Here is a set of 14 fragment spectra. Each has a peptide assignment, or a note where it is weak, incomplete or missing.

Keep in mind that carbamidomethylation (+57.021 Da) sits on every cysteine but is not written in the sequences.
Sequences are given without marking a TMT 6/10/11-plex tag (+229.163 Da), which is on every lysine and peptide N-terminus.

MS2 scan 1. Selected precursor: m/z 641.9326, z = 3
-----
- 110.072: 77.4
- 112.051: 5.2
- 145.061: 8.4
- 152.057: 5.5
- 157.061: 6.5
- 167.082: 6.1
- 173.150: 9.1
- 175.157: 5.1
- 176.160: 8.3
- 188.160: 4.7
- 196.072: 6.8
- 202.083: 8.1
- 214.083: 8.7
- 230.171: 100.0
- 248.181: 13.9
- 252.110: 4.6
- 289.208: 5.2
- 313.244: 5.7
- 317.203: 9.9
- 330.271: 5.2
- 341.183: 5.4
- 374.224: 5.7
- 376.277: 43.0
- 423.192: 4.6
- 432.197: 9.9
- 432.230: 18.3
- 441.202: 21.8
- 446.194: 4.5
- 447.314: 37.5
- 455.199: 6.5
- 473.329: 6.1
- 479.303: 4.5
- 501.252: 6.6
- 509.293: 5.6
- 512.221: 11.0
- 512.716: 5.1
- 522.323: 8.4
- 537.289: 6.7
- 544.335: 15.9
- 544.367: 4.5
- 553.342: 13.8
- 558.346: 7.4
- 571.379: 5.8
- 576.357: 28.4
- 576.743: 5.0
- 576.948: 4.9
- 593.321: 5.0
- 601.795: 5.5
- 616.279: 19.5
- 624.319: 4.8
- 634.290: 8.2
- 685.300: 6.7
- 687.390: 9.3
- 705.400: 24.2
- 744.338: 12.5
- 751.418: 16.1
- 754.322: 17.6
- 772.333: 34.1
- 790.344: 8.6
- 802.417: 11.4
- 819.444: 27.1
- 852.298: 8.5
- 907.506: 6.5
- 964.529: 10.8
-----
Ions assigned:
y1 +K: 376.277
y2 +A: 447.314
y3 +E: 576.357
y4 +E: 705.400
y5 +N: 819.444
b1 +S: 317.203
b2 +D: 432.230
b4 +SD: 634.290
y3-H2O: 558.346
y4-H2O: 687.390
y5-NH3: 802.417
b3-H2O: 501.252
b4-H2O: 616.279
a1: 289.208
immonium H: 110.072
whole tag: 230.171
Ranked matches:
#1 SDSDS(ph)S(ph)HNEEAK	60%
#2 SDS(ph)DSS(ph)HNEEAK	20%
#3 SDS(ph)DS(ph)SHNEEAK	15%
Localization is not certain.
Taxon: Mus musculus; Precursor neutral mass: 1922.776 Da

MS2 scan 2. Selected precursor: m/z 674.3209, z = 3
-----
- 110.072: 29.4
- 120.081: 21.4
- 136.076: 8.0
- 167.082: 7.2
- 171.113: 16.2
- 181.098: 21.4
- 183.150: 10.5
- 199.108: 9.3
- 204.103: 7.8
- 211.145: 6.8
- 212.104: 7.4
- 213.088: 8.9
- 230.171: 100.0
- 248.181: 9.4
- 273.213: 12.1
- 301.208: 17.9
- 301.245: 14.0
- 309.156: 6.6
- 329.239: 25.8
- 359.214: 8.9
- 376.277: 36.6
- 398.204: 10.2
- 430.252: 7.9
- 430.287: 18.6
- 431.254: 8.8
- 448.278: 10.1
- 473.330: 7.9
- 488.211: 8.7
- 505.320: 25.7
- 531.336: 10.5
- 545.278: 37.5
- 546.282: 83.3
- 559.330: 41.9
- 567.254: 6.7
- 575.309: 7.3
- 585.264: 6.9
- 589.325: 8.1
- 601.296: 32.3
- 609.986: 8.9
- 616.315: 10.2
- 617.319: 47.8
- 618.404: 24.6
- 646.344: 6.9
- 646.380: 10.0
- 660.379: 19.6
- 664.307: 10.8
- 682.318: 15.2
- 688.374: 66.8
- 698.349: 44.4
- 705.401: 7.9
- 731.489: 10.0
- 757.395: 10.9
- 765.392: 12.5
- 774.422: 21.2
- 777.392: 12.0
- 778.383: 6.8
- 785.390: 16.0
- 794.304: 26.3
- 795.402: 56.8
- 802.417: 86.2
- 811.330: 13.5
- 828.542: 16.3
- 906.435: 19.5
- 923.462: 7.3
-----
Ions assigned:
y12+++: 488.211
b1 +V: 329.239
b2 +T: 430.287
b3 +E: 559.330
b4 +E: 688.374
b5 +N: 802.417
y5-H3PO4: 601.296
y6-H3PO4: 698.349
y7-H3PO4: 795.402
y7-H3PO4++: 398.204
y8-H3PO4: 923.462
b5-NH3: 785.390
a1: 301.245
a3: 531.336
a4: 660.379
a5: 774.422
whole tag: 230.171
Ranked matches:
#1 VTEENPTQPPS(ph)REDL	99%
Formula: C79[13C]4H135N21[15N]O34P; Explained intensity: 44%; Taxon: Mus musculus; Precursor neutral mass: 2019.941 Da

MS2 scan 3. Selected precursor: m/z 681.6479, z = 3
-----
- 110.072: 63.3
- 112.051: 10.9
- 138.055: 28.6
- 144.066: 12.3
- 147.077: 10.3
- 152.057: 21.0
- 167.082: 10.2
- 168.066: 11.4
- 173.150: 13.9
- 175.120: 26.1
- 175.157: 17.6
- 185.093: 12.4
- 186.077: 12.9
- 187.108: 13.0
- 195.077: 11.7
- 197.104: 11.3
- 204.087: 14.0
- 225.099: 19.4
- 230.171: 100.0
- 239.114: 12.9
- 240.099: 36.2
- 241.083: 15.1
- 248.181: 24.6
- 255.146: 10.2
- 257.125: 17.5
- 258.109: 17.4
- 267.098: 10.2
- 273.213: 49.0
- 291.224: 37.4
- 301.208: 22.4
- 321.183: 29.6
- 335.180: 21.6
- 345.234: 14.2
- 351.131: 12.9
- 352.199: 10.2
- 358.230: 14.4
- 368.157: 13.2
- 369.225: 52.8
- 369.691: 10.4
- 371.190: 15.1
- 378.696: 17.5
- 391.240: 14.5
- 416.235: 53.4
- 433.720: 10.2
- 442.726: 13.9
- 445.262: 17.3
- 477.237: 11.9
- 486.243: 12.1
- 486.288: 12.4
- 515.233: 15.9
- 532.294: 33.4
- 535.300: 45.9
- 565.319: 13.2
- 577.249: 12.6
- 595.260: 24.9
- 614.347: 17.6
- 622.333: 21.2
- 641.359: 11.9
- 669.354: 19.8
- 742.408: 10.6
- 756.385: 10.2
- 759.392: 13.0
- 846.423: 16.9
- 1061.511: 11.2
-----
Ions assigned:
y1 +R: 175.120
y3 +PP: 369.225
b2 +SQ: 445.262
b3 +S: 532.294
b4 +H: 669.354
b4++: 335.180
b5 +S: 756.385
b5++: 378.696
b6++ +Q: 442.726
b7++ +S: 486.243
y2-NH3: 255.146
y3-NH3: 352.199
y5-H3PO4: 535.300
y6-H3PO4: 622.333
y7-H3PO4: 759.392
y8-H3PO4: 846.423
y10-H3PO4: 1061.511
b5-H2O++: 369.691
b6-H2O++: 433.720
b7-H2O++: 477.237
a4: 641.359
immonium H: 110.072
whole tag: 230.171
Ranked matches:
#1 SQSHSQSQSHSPS(ph)PPR	95%
Formula: C77[13C]4H129N27[15N]O32P; Explained intensity: 43%; Taxon: Mus musculus; Precursor neutral mass: 2041.922 Da

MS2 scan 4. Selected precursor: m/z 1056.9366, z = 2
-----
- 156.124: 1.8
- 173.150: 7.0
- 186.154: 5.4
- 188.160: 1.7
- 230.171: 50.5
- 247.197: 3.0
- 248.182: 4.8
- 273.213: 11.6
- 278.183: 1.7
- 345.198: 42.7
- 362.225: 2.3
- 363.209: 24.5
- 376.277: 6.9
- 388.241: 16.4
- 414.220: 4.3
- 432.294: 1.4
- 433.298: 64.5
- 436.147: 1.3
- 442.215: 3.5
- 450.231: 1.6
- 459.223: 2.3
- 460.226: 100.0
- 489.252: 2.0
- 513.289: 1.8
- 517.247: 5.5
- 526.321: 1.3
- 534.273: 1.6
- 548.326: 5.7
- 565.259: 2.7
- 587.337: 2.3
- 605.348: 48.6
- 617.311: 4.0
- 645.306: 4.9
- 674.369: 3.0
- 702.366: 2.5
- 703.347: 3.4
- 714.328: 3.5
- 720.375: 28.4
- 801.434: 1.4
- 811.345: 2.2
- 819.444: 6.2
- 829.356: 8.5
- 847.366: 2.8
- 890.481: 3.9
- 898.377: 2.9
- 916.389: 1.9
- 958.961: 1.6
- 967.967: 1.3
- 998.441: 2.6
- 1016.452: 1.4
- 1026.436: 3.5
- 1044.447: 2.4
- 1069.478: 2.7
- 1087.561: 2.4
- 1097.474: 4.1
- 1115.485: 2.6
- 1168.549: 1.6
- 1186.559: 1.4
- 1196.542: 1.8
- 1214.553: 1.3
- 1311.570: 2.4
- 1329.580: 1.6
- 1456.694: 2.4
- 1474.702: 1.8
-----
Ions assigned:
y1 +K: 376.277
y2 +G: 433.298
y3 +D: 548.326
y4 +G: 605.348
y5 +D: 720.375
y6 +V: 819.444
y7 +A: 890.481
b1 +D: 345.198
b2 +D: 460.226
b3 +G: 517.247
b4 +Q: 645.306
y4-H2O: 587.337
y5-H2O: 702.366
y5-NH3: 703.347
y6-H2O: 801.434
y9-H3PO4: 1087.561
b2-H2O: 442.215
b5-H3PO4: 714.328
b6-H3PO4: 829.356
a3: 489.252
a4: 617.311
whole tag: 230.171
Ranked matches:
#1 DDGQS(ph)DS(ph)QAVDGDGK via the M+1 peak	99%
Formula: C72[13C]8H130N20[15N]2O40P2; Explained intensity: 73%; Taxon: Mus musculus; Precursor neutral mass: 2111.859 Da (M+1 peak)

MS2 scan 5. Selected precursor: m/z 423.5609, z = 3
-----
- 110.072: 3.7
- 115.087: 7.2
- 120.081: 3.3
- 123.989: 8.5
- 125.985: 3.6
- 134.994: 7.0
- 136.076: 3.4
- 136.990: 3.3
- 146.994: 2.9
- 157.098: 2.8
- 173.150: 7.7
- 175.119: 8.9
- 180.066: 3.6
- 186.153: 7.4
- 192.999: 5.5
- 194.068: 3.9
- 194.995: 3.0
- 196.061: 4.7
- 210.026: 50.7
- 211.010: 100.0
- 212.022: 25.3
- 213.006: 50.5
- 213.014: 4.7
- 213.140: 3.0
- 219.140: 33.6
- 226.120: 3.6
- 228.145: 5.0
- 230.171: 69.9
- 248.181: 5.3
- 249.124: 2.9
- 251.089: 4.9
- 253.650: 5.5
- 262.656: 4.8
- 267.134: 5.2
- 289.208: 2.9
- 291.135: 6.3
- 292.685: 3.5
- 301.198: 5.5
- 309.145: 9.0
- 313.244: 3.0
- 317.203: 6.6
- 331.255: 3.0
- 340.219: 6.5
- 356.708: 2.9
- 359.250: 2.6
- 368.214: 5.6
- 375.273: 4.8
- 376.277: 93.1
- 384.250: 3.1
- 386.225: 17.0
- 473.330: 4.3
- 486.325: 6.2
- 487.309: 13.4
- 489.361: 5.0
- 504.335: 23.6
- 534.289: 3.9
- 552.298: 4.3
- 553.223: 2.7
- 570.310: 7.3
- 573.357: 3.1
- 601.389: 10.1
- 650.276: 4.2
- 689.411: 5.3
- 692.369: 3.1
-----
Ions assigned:
y1 +K: 376.277
y2 +Q: 504.335
y3 +P: 601.389
y3++: 301.198
b1 +S: 317.203
y1-NH3: 359.250
y2-H2O: 486.325
y2-NH3: 487.309
y3-NH3++: 292.685
b2-H3PO4: 386.225
b4-H3PO4: 570.310
b4-H2O: 650.276
a1: 289.208
whole tag: 230.171
Ranked matches:
#1 SS(ph)PSPQK	95%
Formula: C46[13C]8H92N11[15N]2O19P; Explained intensity: 36%; Taxon: Mus musculus; Precursor neutral mass: 1267.661 Da

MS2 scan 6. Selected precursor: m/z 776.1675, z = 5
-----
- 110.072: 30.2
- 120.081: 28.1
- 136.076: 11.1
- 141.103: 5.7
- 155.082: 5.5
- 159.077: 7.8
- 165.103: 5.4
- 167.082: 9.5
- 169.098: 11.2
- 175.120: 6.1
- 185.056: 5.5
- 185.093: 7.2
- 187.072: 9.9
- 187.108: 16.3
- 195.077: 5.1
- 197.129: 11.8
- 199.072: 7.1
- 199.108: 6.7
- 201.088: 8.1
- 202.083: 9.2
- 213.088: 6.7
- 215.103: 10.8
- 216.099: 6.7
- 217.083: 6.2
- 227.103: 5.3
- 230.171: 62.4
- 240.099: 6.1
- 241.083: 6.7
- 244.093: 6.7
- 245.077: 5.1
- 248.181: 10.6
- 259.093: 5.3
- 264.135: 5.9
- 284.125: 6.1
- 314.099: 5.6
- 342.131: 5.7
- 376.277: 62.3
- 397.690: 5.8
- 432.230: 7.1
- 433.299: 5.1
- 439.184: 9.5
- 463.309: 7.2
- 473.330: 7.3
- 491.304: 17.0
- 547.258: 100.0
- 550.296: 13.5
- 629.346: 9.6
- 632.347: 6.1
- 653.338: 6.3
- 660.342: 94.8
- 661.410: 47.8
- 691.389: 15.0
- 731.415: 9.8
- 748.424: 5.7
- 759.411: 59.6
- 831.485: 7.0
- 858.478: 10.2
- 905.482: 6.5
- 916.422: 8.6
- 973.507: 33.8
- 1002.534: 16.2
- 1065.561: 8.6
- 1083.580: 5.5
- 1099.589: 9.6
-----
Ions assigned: -
Ranked matches: unidentified
Precursor neutral mass: 3875.801 Da

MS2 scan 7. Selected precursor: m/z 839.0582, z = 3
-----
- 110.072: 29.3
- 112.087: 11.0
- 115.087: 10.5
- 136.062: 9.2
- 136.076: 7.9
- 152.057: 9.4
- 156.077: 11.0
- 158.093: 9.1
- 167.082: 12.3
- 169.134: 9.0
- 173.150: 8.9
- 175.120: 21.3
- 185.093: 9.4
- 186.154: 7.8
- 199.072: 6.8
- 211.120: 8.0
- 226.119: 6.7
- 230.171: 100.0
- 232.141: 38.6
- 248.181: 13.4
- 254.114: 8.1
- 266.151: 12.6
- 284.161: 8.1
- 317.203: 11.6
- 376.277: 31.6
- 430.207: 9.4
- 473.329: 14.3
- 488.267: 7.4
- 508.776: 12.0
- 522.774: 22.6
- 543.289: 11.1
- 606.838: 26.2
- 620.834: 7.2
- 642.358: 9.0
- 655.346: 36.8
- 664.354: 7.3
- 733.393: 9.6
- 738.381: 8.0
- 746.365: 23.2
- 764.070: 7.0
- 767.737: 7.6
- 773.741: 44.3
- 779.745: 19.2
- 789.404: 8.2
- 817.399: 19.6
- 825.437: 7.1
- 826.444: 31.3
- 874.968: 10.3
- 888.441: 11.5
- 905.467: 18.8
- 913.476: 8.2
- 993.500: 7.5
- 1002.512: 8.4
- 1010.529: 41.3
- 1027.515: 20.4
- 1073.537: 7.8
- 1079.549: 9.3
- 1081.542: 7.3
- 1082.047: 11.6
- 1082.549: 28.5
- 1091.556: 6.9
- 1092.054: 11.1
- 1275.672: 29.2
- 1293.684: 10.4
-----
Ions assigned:
y1 +R: 175.120
y2 +G: 232.141
b1 +S: 317.203
b4 +GGG: 488.267
b8: 746.365
b9 +A: 817.399
b10 +A: 888.441
b11++ +R: 522.774
b13++ +PV: 620.834
y1-NH3: 158.093
y4-H3PO4: 430.207
y5-H3PO4: 543.289
y6-H3PO4: 642.358
y8-H3PO4: 826.444
y9-H3PO4: 913.476
y10-H3PO4: 1010.529
b11-NH3: 1027.515
b14-H3PO4++: 655.346
a9: 789.404
int(PSV-H2O): 266.151
int(PSV): 284.161
immonium R-NH3: 112.087
whole tag: 230.171
Ranked matches:
#1 SGGGSGGGAARPVS(ph)PSPSVLS(ph)EGR	98%
Formula: C94[13C]4H166N31[15N]O41P2; Explained intensity: 48%; Taxon: Mus musculus; Precursor neutral mass: 2514.153 Da

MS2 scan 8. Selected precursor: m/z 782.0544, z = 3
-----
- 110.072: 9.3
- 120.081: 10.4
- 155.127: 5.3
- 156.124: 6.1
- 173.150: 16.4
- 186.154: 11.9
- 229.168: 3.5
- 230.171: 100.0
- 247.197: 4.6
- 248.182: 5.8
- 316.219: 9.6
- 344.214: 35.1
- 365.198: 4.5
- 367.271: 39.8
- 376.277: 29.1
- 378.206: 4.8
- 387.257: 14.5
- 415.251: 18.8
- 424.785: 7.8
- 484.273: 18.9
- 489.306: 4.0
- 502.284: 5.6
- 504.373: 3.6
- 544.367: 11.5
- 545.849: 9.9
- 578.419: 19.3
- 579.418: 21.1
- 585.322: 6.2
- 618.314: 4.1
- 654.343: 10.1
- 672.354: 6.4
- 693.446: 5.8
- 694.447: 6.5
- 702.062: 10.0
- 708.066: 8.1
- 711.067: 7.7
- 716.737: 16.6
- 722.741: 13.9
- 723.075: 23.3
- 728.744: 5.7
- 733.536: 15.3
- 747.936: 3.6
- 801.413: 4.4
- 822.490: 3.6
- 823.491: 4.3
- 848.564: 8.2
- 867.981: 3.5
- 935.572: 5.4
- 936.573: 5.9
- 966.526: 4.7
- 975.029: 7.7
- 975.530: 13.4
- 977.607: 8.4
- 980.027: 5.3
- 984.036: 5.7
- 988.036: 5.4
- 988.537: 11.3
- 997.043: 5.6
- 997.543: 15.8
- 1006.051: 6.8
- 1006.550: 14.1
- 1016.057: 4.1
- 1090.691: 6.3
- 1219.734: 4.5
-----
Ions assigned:
y1 +K: 376.277
y2 +K: 733.536
y2++: 367.271
y3 +D: 848.564
y3++: 424.785
y4 +E: 977.607
y4++: 489.306
y5 +L: 1090.691
y5++: 545.849
y6 +E: 1219.734
y8++ +FQ: 747.936
b1 +N: 344.214
b2 +A: 415.251
b3 +S: 502.284
b3-H2O: 484.273
b4-H3PO4: 585.322
a1: 316.219
a2: 387.257
immonium F: 120.081
whole tag: 230.171
Ranked matches:
#1 NAST(ph)S(ph)FQELEDKK	70%
#2 NAS(ph)TS(ph)FQELEDKK	25%
Localization is not certain.
Taxon: Mus musculus; Precursor neutral mass: 2343.141 Da

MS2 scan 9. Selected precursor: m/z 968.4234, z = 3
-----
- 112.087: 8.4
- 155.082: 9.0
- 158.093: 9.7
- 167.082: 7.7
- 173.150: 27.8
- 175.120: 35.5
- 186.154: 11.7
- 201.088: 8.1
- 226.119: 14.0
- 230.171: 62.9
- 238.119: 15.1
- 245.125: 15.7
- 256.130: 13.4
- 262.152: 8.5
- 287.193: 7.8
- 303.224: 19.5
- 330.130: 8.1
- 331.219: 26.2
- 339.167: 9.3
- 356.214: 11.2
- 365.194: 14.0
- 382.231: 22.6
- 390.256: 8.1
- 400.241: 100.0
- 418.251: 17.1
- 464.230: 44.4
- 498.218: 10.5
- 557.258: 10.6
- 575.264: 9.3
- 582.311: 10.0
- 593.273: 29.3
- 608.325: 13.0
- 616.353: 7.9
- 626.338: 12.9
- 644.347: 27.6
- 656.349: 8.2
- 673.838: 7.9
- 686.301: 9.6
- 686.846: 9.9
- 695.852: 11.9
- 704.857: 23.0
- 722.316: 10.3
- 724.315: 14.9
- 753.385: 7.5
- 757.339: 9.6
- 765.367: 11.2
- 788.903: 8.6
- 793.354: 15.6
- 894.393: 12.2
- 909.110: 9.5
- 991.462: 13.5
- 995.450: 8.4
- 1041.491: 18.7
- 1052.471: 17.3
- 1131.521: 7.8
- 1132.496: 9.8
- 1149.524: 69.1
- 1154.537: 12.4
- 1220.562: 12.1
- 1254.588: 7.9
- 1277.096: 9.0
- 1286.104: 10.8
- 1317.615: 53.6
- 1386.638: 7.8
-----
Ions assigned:
y1 +R: 175.120
y2 +S: 262.152
y4 +AM: 464.230
y5 +E: 593.273
y6 +E: 722.316
y7 +A: 793.354
y8 +T: 894.393
y9 +T: 995.450
y10 +G: 1052.471
y11 +P: 1149.524
y11++: 575.264
y12 +A: 1220.562
y13 +P: 1317.615
b1 +T: 331.219
b2 +S(ph): 498.218
b4 +PE: 724.315
y1-NH3: 158.093
y2-NH3: 245.125
y11-H2O: 1131.521
y11-NH3: 1132.496
y14-H3PO4: 1386.638
y20-H3PO4++: 1041.491
y22-H3PO4++: 1154.537
b2-H3PO4: 400.241
b4-H3PO4: 626.338
a1: 303.224
int(PG): 155.082
int(AE): 201.088
int(PQ): 226.119
int(PGT-H2O): 238.119
int(PGT): 256.130
int(AEE): 330.130
int(PGTTAE): 557.258
int(PEPQR): 608.325
immonium R-NH3: 112.087
whole tag: 230.171
Ranked matches:
#1 TS(ph)PEPQRENAS(ph)PAPGTTAEEAMSR	98%
Formula: C109[13C]4H186N33[15N]O49P2S; Explained intensity: 69%; Taxon: Mus musculus; Precursor neutral mass: 2902.248 Da

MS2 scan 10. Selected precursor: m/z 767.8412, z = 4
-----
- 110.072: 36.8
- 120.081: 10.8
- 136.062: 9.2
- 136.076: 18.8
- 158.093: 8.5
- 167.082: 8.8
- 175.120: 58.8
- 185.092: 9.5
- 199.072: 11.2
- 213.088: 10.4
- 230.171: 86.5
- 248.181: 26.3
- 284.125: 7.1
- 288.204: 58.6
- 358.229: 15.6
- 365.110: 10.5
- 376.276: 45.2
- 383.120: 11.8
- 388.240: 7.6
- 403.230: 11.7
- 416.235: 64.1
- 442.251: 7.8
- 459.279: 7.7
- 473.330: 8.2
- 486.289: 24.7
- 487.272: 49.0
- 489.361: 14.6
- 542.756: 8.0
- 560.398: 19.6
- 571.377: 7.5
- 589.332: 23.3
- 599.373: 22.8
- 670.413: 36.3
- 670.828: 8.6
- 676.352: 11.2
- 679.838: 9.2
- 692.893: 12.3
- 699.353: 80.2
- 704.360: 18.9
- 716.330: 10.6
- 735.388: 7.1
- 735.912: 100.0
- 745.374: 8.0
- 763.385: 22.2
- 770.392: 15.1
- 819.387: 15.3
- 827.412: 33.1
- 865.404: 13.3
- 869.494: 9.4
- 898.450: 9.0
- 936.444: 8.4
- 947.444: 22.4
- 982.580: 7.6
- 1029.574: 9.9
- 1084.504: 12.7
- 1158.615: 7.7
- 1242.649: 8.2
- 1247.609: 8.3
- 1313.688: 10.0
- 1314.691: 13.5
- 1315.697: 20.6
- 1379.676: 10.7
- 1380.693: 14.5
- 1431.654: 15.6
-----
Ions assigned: -
Ranked matches: no peptide assigned
Precursor neutral mass: 3067.336 Da

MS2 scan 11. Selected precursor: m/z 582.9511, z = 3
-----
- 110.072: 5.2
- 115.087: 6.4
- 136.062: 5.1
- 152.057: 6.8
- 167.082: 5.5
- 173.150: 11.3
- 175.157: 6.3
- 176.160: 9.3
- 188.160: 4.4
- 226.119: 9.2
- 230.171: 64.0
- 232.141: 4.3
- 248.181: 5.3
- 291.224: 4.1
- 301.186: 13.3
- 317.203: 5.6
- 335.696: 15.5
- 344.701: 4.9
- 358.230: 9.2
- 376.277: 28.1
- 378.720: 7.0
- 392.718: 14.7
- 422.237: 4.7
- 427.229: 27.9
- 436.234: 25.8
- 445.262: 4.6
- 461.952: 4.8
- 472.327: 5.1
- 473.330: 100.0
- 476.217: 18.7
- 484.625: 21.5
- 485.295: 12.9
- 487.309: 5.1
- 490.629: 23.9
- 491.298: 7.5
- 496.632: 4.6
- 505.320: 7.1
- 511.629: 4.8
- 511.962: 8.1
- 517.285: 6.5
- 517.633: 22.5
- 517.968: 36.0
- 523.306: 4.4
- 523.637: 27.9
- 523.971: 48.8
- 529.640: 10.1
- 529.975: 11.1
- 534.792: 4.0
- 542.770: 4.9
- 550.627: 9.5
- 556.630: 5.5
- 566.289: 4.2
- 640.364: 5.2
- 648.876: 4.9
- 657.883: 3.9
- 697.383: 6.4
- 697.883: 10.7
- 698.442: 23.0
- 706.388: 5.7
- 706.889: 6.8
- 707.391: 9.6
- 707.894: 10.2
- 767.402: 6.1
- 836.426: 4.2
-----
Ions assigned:
y1 +K: 376.277
y2 +P: 473.330
y4 +PQ: 698.442
b1 +Q: 358.230
b2 +S: 445.262
b3++ +R: 301.186
b4-H3PO4++: 335.696
b5-H3PO4++: 392.718
b6-H3PO4++: 476.217
whole tag: 230.171
Ranked matches:
#1 QSRS(ph)NS(ph)PQPK	90%
#2 QS(ph)RSNS(ph)PQPK	5%
Localization is not certain.
Formula: C61[13C]8H119N19[15N]2O27P2; Explained intensity: 35%; Taxon: Mus musculus; Precursor neutral mass: 1745.831 Da

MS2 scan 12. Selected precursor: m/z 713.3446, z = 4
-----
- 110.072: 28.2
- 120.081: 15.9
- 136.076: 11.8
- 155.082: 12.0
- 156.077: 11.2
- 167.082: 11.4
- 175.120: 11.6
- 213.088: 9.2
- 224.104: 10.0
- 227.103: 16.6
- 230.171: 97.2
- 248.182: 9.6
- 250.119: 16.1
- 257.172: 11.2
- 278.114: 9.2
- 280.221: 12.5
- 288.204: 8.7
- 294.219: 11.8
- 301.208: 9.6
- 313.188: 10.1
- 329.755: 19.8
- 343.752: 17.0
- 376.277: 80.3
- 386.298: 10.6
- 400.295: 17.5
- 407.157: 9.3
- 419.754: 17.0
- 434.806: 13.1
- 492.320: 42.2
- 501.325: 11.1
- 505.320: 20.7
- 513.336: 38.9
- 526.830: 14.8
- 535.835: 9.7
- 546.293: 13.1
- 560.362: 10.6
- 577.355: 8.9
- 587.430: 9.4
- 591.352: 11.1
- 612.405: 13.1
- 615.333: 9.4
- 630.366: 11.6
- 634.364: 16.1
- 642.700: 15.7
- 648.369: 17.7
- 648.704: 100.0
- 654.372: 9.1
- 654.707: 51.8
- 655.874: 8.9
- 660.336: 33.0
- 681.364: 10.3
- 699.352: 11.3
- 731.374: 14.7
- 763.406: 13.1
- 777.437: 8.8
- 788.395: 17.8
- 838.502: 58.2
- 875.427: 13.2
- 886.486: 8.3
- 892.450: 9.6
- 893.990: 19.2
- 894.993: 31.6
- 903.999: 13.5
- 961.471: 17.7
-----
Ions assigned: -
Ranked matches: no peptide assigned
Precursor neutral mass: 2849.349 Da

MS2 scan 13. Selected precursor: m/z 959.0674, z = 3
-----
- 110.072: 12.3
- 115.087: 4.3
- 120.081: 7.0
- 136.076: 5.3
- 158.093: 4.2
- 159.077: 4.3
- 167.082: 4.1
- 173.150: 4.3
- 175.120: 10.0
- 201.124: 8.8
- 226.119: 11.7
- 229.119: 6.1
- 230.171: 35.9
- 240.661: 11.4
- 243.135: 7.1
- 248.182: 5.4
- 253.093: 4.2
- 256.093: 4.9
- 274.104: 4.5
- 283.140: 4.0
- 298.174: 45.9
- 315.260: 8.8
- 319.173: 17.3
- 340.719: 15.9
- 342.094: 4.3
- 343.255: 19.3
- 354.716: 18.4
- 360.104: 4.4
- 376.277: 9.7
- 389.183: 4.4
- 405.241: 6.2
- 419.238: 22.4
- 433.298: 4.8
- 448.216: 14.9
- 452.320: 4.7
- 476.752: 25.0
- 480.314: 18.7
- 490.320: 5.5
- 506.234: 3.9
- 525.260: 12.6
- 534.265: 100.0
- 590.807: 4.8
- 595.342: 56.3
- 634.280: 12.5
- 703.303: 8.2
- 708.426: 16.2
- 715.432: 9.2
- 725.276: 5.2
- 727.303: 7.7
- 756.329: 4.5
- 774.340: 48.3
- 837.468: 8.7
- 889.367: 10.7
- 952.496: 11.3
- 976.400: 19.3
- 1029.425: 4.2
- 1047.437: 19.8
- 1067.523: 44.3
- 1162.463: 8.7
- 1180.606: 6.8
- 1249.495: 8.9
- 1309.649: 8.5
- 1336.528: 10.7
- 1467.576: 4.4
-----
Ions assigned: -
Ranked matches: unassigned
Precursor neutral mass: 2874.180 Da

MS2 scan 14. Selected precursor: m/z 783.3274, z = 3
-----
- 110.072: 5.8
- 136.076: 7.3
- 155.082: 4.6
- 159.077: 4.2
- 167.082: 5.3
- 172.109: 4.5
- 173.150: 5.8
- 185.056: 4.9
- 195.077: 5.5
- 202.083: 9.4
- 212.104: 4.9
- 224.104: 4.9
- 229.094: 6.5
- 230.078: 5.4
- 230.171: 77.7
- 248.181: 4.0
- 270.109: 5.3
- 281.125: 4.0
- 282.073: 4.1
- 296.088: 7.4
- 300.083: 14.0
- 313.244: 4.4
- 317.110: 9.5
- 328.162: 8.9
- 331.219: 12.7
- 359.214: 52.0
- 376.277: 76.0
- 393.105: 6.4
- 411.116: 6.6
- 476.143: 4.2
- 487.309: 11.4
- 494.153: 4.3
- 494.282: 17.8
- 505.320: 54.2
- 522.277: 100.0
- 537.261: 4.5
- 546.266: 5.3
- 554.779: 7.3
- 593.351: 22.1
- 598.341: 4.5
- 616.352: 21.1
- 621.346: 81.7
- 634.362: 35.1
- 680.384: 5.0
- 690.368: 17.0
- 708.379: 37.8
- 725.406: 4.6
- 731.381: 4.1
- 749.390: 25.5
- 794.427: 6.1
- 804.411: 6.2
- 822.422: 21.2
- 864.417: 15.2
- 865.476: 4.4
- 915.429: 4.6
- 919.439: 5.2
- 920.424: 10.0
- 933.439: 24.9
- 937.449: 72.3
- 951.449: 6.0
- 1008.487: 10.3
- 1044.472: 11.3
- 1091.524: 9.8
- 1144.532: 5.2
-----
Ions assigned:
y1 +K: 376.277
y2 +E: 505.320
y3 +E: 634.362
y4 +D: 749.390
y5 +D: 864.417
b1 +E: 359.214
b2 +Y: 522.277
b3 +V: 621.346
b4 +S: 708.379
b5 +N: 822.422
b6 +D: 937.449
b7 +A: 1008.487
y2-H2O: 487.309
y3-H2O: 616.352
y4-H2O: 731.381
y6-H3PO4: 933.439
b4-H2O: 690.368
b5-H2O: 804.411
b6-H2O: 919.439
b6-NH3: 920.424
b8-H3PO4: 1091.524
a1: 331.219
a2: 494.282
a3: 593.351
a4: 680.384
a5: 794.427
int(SN): 202.083
int(ND): 230.078
int(SND): 317.110
immonium Y: 136.076
whole tag: 230.171
Ranked matches:
#1 EYVSNDAT(ph)QS(ph)DDEEK	99%
Formula: C85[13C]8H146N20[15N]2O44P2; Explained intensity: 82%; Taxon: Mus musculus; Precursor neutral mass: 2346.960 Da

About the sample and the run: The sample originates from Mus musculus.